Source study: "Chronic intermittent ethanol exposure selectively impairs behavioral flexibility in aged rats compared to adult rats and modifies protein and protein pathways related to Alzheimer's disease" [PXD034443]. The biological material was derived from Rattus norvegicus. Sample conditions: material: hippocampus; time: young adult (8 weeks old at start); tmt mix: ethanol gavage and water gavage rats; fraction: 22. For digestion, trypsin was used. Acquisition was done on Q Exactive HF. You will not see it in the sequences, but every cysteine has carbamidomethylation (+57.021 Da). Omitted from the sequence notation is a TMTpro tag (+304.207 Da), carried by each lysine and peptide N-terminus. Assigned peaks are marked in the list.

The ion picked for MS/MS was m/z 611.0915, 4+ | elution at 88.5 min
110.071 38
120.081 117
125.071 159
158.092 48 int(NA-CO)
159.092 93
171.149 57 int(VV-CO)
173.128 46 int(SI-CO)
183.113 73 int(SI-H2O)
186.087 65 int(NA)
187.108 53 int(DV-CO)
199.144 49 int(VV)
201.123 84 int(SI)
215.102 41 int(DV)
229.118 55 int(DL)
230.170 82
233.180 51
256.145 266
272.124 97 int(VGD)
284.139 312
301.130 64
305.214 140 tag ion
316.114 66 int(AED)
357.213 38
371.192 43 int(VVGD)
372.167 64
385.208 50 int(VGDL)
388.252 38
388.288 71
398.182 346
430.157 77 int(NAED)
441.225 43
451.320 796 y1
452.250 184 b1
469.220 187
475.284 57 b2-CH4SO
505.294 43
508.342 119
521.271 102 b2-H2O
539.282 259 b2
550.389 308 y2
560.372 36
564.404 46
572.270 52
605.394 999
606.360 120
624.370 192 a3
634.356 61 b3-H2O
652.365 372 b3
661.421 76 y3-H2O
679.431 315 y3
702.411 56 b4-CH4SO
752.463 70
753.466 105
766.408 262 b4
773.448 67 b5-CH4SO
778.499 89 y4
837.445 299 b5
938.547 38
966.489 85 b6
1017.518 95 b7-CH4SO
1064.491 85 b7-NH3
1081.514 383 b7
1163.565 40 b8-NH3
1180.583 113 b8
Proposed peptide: M[+15.9949]SINAEDVVVGDLVEVK
Confidence: very high
Modified residues: oxidation on M1 | Mass error: -0.5 ppm | Share of listed intensity explained: 60% | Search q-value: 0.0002 | Protein match: Sodium/potassium-transporting ATPase subunit alpha-1 (Atp1a1, P06685) | Observed mass: 2440.337 Da